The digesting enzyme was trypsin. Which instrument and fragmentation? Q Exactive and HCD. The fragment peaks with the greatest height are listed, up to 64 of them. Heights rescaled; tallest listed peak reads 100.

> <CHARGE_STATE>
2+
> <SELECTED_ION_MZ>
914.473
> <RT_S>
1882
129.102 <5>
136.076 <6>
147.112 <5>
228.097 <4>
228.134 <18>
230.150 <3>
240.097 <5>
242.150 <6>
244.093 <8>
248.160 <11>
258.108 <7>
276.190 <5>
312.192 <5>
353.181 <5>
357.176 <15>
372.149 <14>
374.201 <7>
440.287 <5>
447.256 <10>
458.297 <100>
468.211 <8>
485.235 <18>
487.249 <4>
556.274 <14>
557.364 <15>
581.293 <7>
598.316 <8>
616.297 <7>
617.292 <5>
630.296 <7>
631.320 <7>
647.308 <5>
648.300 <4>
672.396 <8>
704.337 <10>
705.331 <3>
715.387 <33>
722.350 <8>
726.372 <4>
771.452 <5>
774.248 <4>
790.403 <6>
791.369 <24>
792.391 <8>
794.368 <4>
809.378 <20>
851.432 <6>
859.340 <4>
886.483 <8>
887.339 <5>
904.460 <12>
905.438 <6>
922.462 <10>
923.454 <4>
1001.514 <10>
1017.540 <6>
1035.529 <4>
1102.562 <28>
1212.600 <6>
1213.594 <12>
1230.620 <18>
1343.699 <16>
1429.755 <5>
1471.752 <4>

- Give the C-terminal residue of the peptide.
  K, lysine.

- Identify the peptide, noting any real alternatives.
  #1 INEQLQTDDVDVPLTK	0.99

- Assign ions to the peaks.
  * 129.10 = y1-18
* 147.11 = y1
* 228.13 = b2
* 230.15 = y2-18
* 240.10 = internal EQ-18
* 242.15 = internal QL
* 244.09 = internal NE
* 248.16 = y2
* 258.11 = internal EQ
* 312.19 = internal PLT
* 357.18 = b3
* 372.15 = internal NEQ
* 440.29 = y4-18
* 458.30 = y4
* 468.21 = b4-17
* 485.24 = b4
* 557.36 = y5
* 581.29 = b5-17
* 598.32 = b5
* 672.40 = y6
* 726.37 = b6
* 771.45 = y7
* 792.39 = y14-17^2
* 886.48 = y8
* 1001.51 = y9
* 1102.56 = y10
* 1212.60 = y11-18
* 1213.59 = y11-17
* 1230.62 = y11
* 1343.70 = y12
* 1471.75 = y13

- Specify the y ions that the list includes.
  y1, y2, y4, y5, y6, y7, y8, y9, y10, y11, y12 and y13.

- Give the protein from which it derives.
  ATP synthase gamma chain 1, chloroplastic (ATPC1, Q01908), residues 105 to 120; it is shared, with other genes numbering 1.

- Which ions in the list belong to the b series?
  b2, b3, b4, b5 and b6.

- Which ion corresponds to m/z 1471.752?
  The identity of the m/z 1471.752 peak is y13: the last 13 residues (QLQTDDVDVPLTK), charge 1+.